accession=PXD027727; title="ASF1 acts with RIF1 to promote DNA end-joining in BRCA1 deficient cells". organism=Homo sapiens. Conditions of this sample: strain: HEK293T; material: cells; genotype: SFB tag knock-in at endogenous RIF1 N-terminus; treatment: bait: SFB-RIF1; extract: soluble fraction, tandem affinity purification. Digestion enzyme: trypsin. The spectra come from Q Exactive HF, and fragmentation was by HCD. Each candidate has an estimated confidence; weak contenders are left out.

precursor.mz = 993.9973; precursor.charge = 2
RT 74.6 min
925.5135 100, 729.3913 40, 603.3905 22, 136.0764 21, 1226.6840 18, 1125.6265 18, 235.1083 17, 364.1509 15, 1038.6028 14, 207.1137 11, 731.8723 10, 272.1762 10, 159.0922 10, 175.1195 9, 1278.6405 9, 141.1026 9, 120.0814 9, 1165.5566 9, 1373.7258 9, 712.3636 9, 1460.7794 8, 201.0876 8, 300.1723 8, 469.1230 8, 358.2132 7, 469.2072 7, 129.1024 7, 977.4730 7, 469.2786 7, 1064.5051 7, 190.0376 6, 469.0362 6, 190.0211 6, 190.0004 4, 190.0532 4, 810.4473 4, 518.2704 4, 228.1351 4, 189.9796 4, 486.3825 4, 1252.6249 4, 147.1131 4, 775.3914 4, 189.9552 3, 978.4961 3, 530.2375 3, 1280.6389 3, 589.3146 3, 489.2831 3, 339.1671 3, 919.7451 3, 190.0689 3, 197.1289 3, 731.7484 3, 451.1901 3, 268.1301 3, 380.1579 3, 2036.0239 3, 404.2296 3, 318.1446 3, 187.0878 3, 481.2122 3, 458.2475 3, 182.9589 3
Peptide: YAEYSFTSLPVPE[+14.0157]SNLR
Estimated probability: 0.85
Alternatives: something else (prob. 0.15)
Chemical formula: C91H135N21O29
Matched intensity: 55%
Backbone bonds with an ion: 10 of 16
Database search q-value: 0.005
Species: Homo sapiens
Observed mass: 1985.980 Da
Order taken from the database: Y1-A2, S5-F6, P10-V11, P12-E13, S14-L16
Interpreted peaks:
120.0814 immonium F
136.0764 immonium Y
175.1195 y1
197.1289 int PV
201.0876 int AE
207.1137 a2
228.1351 int NL
235.1083 b2
364.1509 b3
489.2831 y4
712.3636 y6-NH3
729.3913 y6
810.4473 y7-H2O
925.5135 y8
1038.6028 y9
1125.6265 y10
1226.6840 y11
1460.7794 y13